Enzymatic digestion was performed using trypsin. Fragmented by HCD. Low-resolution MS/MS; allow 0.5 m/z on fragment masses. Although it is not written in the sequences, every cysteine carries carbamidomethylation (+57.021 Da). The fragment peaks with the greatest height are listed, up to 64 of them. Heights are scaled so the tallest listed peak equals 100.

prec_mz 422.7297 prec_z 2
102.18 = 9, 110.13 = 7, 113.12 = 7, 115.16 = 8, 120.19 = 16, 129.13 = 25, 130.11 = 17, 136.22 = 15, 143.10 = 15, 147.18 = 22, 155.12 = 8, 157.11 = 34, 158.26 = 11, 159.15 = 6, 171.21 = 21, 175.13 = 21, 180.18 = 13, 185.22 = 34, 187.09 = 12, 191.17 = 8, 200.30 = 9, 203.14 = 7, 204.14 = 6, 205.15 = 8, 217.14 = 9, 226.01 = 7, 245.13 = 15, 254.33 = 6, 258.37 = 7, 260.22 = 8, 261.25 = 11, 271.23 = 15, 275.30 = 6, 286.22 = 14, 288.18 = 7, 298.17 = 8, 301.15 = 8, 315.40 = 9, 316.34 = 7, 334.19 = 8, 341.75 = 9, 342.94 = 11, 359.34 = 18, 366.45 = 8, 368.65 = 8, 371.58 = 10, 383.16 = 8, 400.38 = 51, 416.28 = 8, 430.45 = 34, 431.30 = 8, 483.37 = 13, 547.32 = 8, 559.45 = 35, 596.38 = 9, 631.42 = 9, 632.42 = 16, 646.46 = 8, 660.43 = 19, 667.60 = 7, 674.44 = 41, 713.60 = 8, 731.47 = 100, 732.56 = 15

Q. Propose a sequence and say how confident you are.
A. LGDEAALR (0.99)

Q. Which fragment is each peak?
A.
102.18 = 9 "unassigned", 110.13 = 7 "unassigned", 113.12 = 7 "unassigned", 115.16 = 8 "unassigned", 120.19 = 16 "unassigned", 129.13 = 25 "unassigned", 130.11 = 17 "unassigned", 136.22 = 15 "unassigned", 143.10 = 15 "unassigned", 147.18 = 22 "unassigned", 155.12 = 8 "unassigned", 157.11 = 34 "y1-H2O", 158.26 = 11 "unassigned", 159.15 = 6 "unassigned", 171.21 = 21 "b2", 175.13 = 21 "y1", 180.18 = 13 "unassigned", 185.22 = 34 "unassigned", 187.09 = 12 "unassigned", 191.17 = 8 "unassigned", 200.30 = 9 "unassigned", 203.14 = 7 "unassigned", 204.14 = 6 "unassigned", 205.15 = 8 "unassigned", 217.14 = 9 "unassigned", 226.01 = 7 "unassigned", 245.13 = 15 "unassigned", 254.33 = 6 "unassigned", 258.37 = 7 "a3", 260.22 = 8 "unassigned", 261.25 = 11 "unassigned", 271.23 = 15 "y2-NH3 or y5-H2O++", 275.30 = 6 "unassigned", 286.22 = 14 "b3", 288.18 = 7 "y2", 298.17 = 8 "unassigned", 301.15 = 8 "unassigned", 315.40 = 9 "unassigned", 316.34 = 7 "unassigned", 334.19 = 8 "unassigned", 341.75 = 9 "unassigned", 342.94 = 11 "unassigned", 359.34 = 18 "y3", 366.45 = 8 "y7++", 368.65 = 8 "unassigned", 371.58 = 10 "unassigned", 383.16 = 8 "unassigned", 400.38 = 51 "unassigned", 416.28 = 8 "unassigned", 430.45 = 34 "y4", 431.30 = 8 "y4 isotope", 483.37 = 13 "unassigned", 547.32 = 8 "unassigned", 559.45 = 35 "y5", 596.38 = 9 "unassigned", 631.42 = 9 "unassigned", 632.42 = 16 "unassigned", 646.46 = 8 "unassigned", 660.43 = 19 "unassigned", 667.60 = 7 "unassigned", 674.44 = 41 "y6", 713.60 = 8 "unassigned", 731.47 = 100 "y7", 732.56 = 15 "y7 isotope"